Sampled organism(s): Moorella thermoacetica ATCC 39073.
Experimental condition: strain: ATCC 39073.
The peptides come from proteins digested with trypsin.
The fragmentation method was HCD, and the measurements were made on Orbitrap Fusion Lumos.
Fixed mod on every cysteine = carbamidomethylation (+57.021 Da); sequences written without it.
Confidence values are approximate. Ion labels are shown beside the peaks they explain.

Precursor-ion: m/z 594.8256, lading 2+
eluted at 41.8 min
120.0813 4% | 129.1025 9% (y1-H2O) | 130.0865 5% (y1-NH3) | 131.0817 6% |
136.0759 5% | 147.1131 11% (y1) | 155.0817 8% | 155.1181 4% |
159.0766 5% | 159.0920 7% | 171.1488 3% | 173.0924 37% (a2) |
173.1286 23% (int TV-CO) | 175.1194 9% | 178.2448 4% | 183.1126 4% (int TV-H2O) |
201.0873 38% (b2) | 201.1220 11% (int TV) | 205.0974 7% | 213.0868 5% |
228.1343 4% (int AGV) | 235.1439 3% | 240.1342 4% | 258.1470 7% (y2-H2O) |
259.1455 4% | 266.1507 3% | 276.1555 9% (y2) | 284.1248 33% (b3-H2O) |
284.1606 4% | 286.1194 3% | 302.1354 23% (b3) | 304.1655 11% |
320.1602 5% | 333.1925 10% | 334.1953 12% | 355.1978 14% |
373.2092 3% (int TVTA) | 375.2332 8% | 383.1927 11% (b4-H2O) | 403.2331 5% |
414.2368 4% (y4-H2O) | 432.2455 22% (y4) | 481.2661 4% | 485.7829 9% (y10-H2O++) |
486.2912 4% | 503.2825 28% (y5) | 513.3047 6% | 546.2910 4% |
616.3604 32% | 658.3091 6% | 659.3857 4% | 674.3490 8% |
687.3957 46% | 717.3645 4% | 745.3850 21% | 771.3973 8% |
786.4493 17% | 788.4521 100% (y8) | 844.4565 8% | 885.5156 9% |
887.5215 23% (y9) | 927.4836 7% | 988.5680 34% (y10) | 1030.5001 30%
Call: AETVTALAGVEK, probability 99%
PTMs: none | Formula: C51H89N13O19 | Theoretical neutral mass: 1187.6398 Da | Precursor mass error: -2.6 ppm | Share of listed intensity explained: 55% | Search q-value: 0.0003 | Precursor neutral mass: 1187.637 Da | Order not shown by the fragments: A1-E2, T5-L7, G9-V10
Further peaks fit a co-eluting peptide: FGVVVAGGQGAVK (2+, m/z 594.84): 205.0974 b2; 304.1655 b3; 403.2331 b4; 786.4493 y9; 885.5156 y10